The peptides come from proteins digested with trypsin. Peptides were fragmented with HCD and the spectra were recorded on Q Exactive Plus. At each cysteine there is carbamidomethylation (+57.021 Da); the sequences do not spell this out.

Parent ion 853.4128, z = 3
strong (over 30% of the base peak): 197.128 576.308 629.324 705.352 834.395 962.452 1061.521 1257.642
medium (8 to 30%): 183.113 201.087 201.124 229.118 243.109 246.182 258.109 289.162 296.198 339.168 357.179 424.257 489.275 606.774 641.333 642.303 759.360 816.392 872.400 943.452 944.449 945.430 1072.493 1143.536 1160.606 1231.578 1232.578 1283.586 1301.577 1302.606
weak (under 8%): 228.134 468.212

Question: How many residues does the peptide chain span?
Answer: Number of residues: 23.

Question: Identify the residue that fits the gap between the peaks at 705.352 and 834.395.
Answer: The separation is 129.043, consistent with glutamate (E) at residue mass 129.043.

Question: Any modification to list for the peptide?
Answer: No.

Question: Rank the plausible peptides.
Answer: EVQEEKEAEASAPVVQEESSINR, probability 99%

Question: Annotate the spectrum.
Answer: 1257.642: y11, 1061.521: y9, 962.452: y8, 834.395: y7, 705.352: y6, 197.128: internal PV, 576.308: y5, 629.324: y11^2+, 945.430: y8-NH3, 1301.577: b12, 489.275: y4, 1283.586: b12-H2O, 944.449: y8-H2O, 296.198: internal PVV, 816.392: y7-H2O, 339.168: b3-H2O, 1160.606: y10, 258.109: internal QE, 357.179: b3, 606.774: b11-H2O^2+, 289.162: y2, 1072.493: b9, 201.124: a2, 201.087: internal EA, 872.400: b7, 424.257: internal PVVQ, 229.118: b2, 468.212: b4-H2O, 228.134: internal VQ

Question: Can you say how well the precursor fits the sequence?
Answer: The error is +0.9 ppm relative to the theoretical m/z of 853.4121.

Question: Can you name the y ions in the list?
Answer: y2, y4, y5, y6, y7, y8, y9, y10 and y11.

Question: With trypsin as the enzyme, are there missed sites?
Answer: The count is 1, after K6.

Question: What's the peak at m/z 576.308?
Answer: The annotation at m/z 576.308 is y5, which stands for the last 5 residues (SSINR), charge 1+.